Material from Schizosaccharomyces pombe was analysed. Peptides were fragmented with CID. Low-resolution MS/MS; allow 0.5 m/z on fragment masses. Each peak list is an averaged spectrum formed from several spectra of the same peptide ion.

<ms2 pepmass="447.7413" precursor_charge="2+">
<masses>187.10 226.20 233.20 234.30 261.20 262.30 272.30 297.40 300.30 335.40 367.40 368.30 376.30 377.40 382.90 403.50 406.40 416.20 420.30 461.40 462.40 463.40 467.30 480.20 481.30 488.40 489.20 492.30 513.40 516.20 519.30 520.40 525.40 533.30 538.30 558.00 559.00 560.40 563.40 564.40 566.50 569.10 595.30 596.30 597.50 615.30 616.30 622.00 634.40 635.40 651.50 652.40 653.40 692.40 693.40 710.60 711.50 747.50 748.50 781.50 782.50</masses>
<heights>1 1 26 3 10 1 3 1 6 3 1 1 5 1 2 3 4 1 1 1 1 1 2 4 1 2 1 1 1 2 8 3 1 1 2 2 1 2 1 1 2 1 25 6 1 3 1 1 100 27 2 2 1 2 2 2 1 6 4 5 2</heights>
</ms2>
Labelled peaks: 335.40 [y3] | 406.40 [y4] | 519.30 [y5] | 634.40 [y6] | 747.50 [y7] | 376.30 [b3] | 748.50 [b7] | 233.20 [a2] | 261.20 [b2 or y2-NH3] | 377.40 [b3 isotope] | 520.40 [y5 isotope] | 635.40 [y6 isotope]
Peptide: FLDIAGMK
Probability: 99%
PTMs: none
Molecular formula: C41H67N9O11S
Calculated monoisotopic mass: 893.4681 Da
Share of listed intensity explained: 63%
Bonds covered: 6 of 7
Protein: Presequence protease, mitochondrial (cym1, O42908)
Location: 560-567